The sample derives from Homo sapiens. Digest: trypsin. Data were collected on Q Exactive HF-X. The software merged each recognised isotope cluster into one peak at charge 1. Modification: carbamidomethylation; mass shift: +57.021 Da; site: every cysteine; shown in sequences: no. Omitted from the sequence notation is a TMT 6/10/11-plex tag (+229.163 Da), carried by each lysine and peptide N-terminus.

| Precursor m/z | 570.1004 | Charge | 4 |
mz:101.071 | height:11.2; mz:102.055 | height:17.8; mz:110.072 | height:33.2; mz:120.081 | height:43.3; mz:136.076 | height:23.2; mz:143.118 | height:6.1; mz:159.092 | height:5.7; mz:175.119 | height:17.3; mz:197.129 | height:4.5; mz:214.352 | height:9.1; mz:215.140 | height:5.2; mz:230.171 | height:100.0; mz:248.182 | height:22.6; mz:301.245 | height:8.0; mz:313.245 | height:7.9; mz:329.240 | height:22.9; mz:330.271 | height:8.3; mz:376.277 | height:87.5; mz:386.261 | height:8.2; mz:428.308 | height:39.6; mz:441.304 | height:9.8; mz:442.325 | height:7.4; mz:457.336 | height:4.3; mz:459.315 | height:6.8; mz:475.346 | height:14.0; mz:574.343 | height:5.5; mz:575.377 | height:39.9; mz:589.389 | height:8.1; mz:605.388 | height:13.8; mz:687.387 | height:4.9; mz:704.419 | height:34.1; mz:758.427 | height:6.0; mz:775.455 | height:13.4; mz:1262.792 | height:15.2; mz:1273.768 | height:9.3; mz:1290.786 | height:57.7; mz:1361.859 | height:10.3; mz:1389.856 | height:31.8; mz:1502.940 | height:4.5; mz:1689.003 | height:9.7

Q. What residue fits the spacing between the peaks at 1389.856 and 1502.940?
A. Peak-to-peak difference 113.084; matches leucine or isoleucine (L/I), residue mass 113.084.

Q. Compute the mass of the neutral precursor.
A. That works out to 2276.372 Da: (m/z − 1.00728) × 4.

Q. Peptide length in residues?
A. A total of 14 residues.

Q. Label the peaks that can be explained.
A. y1 = 376.277; y2 = 475.346; y3 = 589.389; y5 = 775.455; b1 = 329.240; b2 = 428.308; b3 = 575.377; b4 = 704.419; b7 = 1290.786; b8 = 1389.856; b9 = 1502.940; b11 = 1689.003; y2-H2O = 457.336; y4-NH3 = 687.387; y5-NH3 = 758.427; b7-NH3 = 1273.768; a1 = 301.245; a7 = 1262.792; a8 = 1361.859; TK-H2O internal = 441.304; TK internal = 459.315; imm. Q = 101.071; imm. E = 102.055; imm. F = 120.081; tag ion = 230.171

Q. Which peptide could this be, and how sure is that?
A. VVFEQTKVIADNVK
How sure: high

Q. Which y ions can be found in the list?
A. y1, y2, y3 and y5.

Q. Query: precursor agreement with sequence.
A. The m/z should be 570.1001 in theory, so the error is +0.5 ppm.

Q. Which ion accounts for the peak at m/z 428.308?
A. The peak at m/z 428.308 belongs to b2, i.e. the first 2 residues (VV), charge 1+.

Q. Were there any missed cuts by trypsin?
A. The count is 1, after K7.